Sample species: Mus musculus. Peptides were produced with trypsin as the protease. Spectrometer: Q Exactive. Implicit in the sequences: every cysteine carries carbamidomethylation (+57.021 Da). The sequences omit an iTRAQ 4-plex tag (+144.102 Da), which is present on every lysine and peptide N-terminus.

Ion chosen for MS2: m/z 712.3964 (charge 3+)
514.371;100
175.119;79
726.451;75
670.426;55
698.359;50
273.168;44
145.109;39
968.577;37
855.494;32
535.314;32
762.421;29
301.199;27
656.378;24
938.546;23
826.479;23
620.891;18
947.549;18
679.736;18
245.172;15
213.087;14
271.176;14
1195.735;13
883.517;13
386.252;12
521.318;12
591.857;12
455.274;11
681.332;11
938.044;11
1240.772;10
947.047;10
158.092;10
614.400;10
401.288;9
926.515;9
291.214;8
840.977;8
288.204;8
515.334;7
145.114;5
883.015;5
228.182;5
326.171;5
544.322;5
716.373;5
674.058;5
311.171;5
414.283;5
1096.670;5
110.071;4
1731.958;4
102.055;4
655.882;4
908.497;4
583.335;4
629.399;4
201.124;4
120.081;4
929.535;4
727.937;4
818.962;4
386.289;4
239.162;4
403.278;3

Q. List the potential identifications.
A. QIS(ph)QDVKLEPDILLR (high)

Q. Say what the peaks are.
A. 175.119: y1 +R | 288.204: y2 +L | 401.288: y3 +L | 514.371: y4 +I | 629.399: y5 +D | 726.451: y6 +P | 855.494: y7 +E | 968.577: y8 +L | 1240.772: y9 +K | 620.891: y9(2+) | 670.426: y10(2+) +V | 727.937: y11(2+) +D | 273.168: b1 +Q | 386.252: b2 +I | 158.092: y1-NH3 | 271.176: y2-NH3 | 826.479: y13-H3PO4(2+) | 883.015: y14-H3PO4(2+) | 455.274: b3-H3PO4 | 583.335: b4-H3PO4 | 698.359: b5-H3PO4 | 535.314: b7-H3PO4(2+) | 591.857: b8-H3PO4(2+) | 656.378: b9-H3PO4(2+) | 762.421: b11-H3PO4(2+) | 818.962: b12-H3PO4(2+) | 245.172: a1 | 679.736: prec-H3PO4(3+) | 213.087: internal PD | 326.171: internal PDI | 386.289: internal KL | 515.334: internal KLE | 614.400: internal VKLE | 102.055: immonium E | 145.109: cleaved tag

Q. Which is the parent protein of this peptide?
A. AMP deaminase 2 (Ampd2, Q9DBT5), residues 111 to 125.